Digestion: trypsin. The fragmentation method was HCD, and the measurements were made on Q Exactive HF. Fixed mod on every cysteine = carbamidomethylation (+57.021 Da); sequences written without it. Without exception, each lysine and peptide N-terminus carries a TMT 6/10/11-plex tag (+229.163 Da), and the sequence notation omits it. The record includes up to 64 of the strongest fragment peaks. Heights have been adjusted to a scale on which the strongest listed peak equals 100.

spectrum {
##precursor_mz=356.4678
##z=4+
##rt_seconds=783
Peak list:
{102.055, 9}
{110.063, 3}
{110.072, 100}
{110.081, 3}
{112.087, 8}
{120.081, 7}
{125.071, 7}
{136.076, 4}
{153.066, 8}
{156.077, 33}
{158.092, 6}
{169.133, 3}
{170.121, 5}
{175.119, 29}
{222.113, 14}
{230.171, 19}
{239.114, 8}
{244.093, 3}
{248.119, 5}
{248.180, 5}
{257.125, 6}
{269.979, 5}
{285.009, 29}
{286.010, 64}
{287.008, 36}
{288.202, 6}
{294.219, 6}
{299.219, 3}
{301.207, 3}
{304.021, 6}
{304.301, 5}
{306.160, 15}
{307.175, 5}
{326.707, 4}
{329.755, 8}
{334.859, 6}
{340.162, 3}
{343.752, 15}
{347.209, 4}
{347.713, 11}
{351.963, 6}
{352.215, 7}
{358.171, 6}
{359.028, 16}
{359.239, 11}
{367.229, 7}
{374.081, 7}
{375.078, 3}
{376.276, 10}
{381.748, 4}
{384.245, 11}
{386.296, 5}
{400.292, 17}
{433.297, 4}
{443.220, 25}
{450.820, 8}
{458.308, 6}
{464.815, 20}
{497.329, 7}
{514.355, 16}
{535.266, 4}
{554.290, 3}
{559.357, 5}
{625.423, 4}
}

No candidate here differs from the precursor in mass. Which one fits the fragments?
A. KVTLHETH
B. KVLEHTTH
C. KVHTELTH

Answer: B, KVLEHTTH. Matching b and y ions: 5 for A, 8 for B and 4 for C.

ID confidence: 0.99
Labelled peaks: 156.08: y1, 257.13: y2, 358.17: y3, 248.12: y4^2, 294.22: b1^2, 343.75: b2^2, 400.29: b3^2, 464.82: b4^2, 239.11: y2-H2O, 340.16: y3-H2O, 351.96: precursor-H2O^4, 352.22: precursor-NH3^4, 102.06: imm E, 110.07: imm H, 230.17: cleaved tag